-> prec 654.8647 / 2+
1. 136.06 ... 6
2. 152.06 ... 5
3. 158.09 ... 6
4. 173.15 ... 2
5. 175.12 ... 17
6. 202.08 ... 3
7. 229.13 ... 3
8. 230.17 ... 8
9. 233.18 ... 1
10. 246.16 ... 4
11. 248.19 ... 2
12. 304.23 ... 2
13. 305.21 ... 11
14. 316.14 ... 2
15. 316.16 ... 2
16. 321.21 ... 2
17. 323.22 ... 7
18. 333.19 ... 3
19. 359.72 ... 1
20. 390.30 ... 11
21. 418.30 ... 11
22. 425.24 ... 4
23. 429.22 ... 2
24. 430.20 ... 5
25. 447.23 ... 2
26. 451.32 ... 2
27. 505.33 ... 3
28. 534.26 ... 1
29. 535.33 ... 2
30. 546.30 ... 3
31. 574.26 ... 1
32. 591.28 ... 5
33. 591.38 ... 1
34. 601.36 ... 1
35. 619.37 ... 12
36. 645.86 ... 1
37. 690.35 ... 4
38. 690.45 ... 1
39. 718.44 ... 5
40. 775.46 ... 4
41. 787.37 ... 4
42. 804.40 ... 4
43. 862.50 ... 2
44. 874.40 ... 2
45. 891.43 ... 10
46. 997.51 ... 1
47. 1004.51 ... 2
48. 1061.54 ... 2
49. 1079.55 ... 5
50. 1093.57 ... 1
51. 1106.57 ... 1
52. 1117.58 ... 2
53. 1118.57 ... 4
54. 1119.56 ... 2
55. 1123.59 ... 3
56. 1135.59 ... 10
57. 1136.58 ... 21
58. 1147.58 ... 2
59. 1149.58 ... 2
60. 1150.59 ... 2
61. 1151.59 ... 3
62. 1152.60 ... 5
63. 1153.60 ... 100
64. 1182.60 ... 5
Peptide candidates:
1. [TMTpro]-ISNVGSNSAR (0.99)
Monoisotopic mass: 1307.7118 Da | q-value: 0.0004 | Protein: Collagen alpha-1(XIV) chain (Col14a1, Q80X19) | Organism: Mus musculus
Fragment matches: 175.12 [y1], 619.37 [b3], 418.30 [b1], 390.30 [a1], 305.21 [whole tag], 891.43 [y9], 158.09 [y1-NH3], 718.44 [b4], 591.28 [y6], 430.20 [y4-NH3], 775.46 [b5], 787.37 [y8-NH3], 246.16 [y2], 804.40 [y8], 690.35 [y7], 505.33 [b2], 333.19 [y3], 229.13 [y2-NH3], 447.23 [y4], 1117.58 [b9-NH3], 874.40 [y9-NH3], 316.16 [y3-NH3], 862.50 [b6], 429.22 [y4-H2O], 601.36 [b3-H2O], 574.26 [y6-NH3], 591.38 [a3], 534.26 [y5], 645.86 [p-H2O++], 690.45 [a4]

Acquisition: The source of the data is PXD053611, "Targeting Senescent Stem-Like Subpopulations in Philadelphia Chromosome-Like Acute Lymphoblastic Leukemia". The analysed material came from Mus musculus. Recorded for this sample: run type: fraction series; material: leukemia cells from xenograft; health: CRLF2-rearranged Ph-like B-cell acute lymphoblastic leukemia; treatment: ruxolitinib in vivo; extract: TiO2 phosphopeptide enrichment; mixed channels: ruxolitinib 0, 3, 7, 28, 56 days in two xenograft models; fraction: 19. Protease used: trypsin. Recorded with HCD fragmentation (instrument: Q Exactive HF).